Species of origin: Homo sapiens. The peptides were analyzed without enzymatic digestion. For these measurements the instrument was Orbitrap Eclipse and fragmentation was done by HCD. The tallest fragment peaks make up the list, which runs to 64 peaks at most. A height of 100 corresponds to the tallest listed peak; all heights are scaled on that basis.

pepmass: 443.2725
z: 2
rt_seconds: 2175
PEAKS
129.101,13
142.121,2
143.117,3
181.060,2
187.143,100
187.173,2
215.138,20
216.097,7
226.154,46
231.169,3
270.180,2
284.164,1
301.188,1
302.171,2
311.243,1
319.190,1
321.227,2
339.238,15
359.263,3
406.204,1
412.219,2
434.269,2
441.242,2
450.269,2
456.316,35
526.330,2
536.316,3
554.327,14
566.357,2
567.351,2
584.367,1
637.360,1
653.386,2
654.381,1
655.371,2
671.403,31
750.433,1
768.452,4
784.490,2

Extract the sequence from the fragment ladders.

Precursor neutral mass is 884.530 Da (m/z 443.2725, charge state 2+).

y series from the C-terminal end, starting value H2O + H+ (19.018):
y2 231.169: +212.151 = tentatively L/I + V, order unknown
y3 359.263: +128.094 = K
y4 456.316: +97.053 = P
y5 584.367: +128.051 = Q
y6 671.403: +87.036 = S
y7 784.490: +113.087 = L/I
Difference between MH+ and the last y ion: 101.05 = T

b series | from N-terminus | start H+ (1.007):
b2 215.138: +214.131 = tentatively L/I + T, order unknown
b3 302.171: +87.033 = S
b? 655.371: +353.200 = residues not identified by this step
b? 768.452: +113.081 = L/I
Going from the last b ion to the whole peptide (MH+ minus water): 99.08 = V

Calculated mass 884.533 Da; matched peptide TLSQPKIV. The mass differences alone cannot distinguish L from I.

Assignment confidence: confident
Assigned peaks:
187.143	a_2+
215.138	b_2+
216.097	internal SQ
226.154	internal PK
231.169	y_2+
284.164	b_3-H2O+
302.171	b_3+
319.190	b_6-H2O++
339.238	internal PKI
359.263	y_3+
412.219	b_4-H2O+
434.269	precursor-H2O++
441.242	internal SQPK
456.316	y_4+
567.351	y_5-NH3+
584.367	y_5+
637.360	b_6-H2O+
653.386	y_6-H2O+
654.381	y_6-NH3+
655.371	b_6+
671.403	y_6+
768.452	b_7+
784.490	y_7+